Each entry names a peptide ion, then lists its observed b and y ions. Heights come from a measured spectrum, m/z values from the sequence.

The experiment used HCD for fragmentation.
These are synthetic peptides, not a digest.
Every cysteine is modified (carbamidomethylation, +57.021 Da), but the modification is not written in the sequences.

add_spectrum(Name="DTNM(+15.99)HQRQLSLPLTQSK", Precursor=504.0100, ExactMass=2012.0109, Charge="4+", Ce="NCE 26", MZ=np.array([147.113,234.145,337.198,362.203,409.856,463.251,514.222,570.764,576.335,614.280,633.335,670.822,673.388]), I=np.array([7,7,90,3,10,56,7,32,33,100,7,54,66]), assignment=["y1","y2","y6^2","y3","b10^3","y4","b8^2","b9^2","y5","b10^2","y16^3","b11^2","y6"])

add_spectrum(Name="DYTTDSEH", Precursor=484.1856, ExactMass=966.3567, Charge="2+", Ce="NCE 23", MZ=np.array([156.077,279.098,285.119,345.140,372.151,380.145,426.672,481.193,487.178,588.226,689.274,852.337]), I=np.array([12,32,2,5,5,12,2,1,14,38,100,3]), assignment=["y1","b2","y2","y6^2","y3","b3","y7^2","b4","y4","y5","y6","y7"])

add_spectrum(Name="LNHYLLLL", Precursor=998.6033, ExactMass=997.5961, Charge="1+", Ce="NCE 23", MZ=np.array([365.193,528.257,641.341,754.425,771.476,867.509,885.519]), I=np.array([8,18,40,77,10,100,3]), assignment=["b3","b4","b5","b6","y6","b7","y7"])